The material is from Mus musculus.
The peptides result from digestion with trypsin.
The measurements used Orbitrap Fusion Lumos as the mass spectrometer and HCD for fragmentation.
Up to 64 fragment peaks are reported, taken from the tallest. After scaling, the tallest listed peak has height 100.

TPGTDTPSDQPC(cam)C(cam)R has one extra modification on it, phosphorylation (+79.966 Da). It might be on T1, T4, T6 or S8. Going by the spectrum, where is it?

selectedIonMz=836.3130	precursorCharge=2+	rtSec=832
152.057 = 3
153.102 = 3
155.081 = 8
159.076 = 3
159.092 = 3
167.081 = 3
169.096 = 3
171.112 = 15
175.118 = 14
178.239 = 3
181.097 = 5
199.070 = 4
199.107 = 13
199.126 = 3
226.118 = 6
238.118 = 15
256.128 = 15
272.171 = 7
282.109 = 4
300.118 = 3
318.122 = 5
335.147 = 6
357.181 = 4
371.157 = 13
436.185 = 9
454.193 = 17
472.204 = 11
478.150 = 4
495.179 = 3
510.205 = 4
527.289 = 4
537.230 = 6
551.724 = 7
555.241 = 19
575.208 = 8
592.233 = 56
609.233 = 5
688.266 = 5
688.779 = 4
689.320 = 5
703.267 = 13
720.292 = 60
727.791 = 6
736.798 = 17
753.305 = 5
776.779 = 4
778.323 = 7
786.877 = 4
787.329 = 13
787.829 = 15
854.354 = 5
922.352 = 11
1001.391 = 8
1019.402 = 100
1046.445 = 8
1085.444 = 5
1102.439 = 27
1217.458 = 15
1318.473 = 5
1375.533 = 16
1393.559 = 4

ion(s): b4 at 357.181 and b5 at 472.204 | fits: T6 | does not fit: T4. y8++ at 510.205, y7 at 922.352 and y8 at 1019.402 can be explained by T6 but not by S8. b2 at 199.107, b3 at 256.128 and b5 at 472.204: consistent with T6, not with T1. TPGTDT(ph)PSDQPC(cam)C(cam)R, modified at T6.

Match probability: 99%
Fragment annotation: [(175.118, "y1"), (335.147, "y2"), (495.179, "y3"), (592.233, "y4"), (720.292, "y5"), (922.352, "y7"), (1019.402, "y8"), (510.205, "y8++"), (199.107, "b2"), (256.128, "b3"), (357.181, "b4"), (472.204, "b5"), (318.122, "y2-NH3"), (478.150, "y3-NH3"), (575.208, "y4-NH3"), (703.267, "y5-NH3"), (1001.391, "y8-H2O"), (1102.439, "y9-H3PO4"), (551.724, "y9-H3PO4++"), (1217.458, "y10-H3PO4"), (609.233, "y10-H3PO4++"), (1375.533, "y12-H3PO4"), (688.266, "y12-H3PO4++"), (736.798, "y13-H3PO4++"), (776.779, "y13-H2O++"), (181.097, "b2-H2O"), (238.118, "b3-H2O"), (454.193, "b5-H2O"), (555.241, "b6-H3PO4"), (854.354, "b9-H3PO4"), (171.112, "a2"), (787.329, "prec-H3PO4++"), (155.081, "PG internal"), (159.076, "GT internal"), (226.118, "QP internal"), (282.109, "PSD-H2O internal"), (300.118, "PSD internal"), (371.157, "PGTD internal"), (787.829, "prec-H3PO4++ M+1")]